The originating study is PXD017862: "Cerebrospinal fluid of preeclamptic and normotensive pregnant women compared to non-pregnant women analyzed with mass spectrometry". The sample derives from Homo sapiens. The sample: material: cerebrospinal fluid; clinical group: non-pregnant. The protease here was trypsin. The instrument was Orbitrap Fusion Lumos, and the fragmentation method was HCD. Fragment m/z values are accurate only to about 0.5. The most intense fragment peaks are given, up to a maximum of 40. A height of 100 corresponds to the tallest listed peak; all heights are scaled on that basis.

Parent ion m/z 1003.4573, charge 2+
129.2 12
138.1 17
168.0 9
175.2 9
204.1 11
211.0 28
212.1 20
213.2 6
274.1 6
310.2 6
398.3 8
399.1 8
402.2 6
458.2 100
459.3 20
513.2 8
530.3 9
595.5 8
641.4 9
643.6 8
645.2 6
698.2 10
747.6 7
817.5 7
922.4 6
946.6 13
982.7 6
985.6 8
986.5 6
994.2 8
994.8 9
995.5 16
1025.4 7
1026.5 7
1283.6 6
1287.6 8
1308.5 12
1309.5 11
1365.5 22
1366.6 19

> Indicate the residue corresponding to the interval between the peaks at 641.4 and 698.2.
For a gap of 56.8, the match is glycine (G), with residue mass 57.0.

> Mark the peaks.
175.2 is y1 +R, 274.1 is y2 +V, 458.2 is y4 +PS, 922.4 is y8, 1025.4 is y9 +C, 1308.5 is y11 +PW, 1365.5 is y12 +G, 747.6 is y13^2 +K, 946.6 is y17^2, 212.1 is b2 +NP, 398.3 is b4 +DA, 641.4 is b6 +DK, 698.2 is b7 +G, 310.2 is b3-NH3, 994.2 is p-H2O^2, 459.3 is y4+i, 1309.5 is y11+i, 1366.6 is y12+i

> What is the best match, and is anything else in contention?
NPDADKGPWCFTTDPSVR - very high

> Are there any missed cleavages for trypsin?
1 altogether: after K6.

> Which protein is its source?
Plasminogen (PLG, P00747), residues 428 to 445.

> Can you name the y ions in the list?
y1, y2, y4, y8, y9, y11, y12, y13 and y17.

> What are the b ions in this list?
b2, b4, b6 and b7.